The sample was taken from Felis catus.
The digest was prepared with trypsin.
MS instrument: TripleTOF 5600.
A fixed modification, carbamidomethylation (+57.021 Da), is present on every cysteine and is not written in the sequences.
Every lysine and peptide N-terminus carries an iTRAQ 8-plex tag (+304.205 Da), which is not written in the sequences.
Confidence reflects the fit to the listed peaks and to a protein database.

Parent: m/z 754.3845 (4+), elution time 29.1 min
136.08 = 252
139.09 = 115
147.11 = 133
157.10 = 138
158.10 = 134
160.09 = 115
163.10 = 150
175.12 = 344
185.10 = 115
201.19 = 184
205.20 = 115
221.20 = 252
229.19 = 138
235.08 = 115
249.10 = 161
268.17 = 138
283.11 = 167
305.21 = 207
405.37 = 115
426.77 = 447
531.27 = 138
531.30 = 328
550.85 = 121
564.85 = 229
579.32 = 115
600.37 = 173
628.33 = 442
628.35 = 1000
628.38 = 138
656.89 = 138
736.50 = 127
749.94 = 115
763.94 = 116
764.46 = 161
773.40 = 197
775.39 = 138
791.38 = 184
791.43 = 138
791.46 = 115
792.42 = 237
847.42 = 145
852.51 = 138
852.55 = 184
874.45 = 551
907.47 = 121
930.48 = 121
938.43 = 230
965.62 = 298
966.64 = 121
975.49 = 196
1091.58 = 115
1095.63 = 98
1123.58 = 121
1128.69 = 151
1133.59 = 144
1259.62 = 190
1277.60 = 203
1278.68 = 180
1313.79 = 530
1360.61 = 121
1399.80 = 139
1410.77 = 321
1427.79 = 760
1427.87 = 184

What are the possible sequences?
KDLYANNVM[Oxidation]SGGTTM[Oxidation]YPGIADR 99%

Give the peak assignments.
175.12 = y1; 531.30 = y5; 628.35 = y6; 938.43 = y8; 852.55 = b2; 426.77 = b2^2+; 965.62 = b3; 1128.69 = b4; 564.85 = b4^2+; 600.37 = b5^2+; 1313.79 = b6; 1427.79 = b7; 763.94 = b8^2+; 773.40 = y7-H2O; 874.45 = y8-CH4SO; 975.49 = y9-CH4SO; 1410.77 = b7-NH3; 268.17 = internal PGI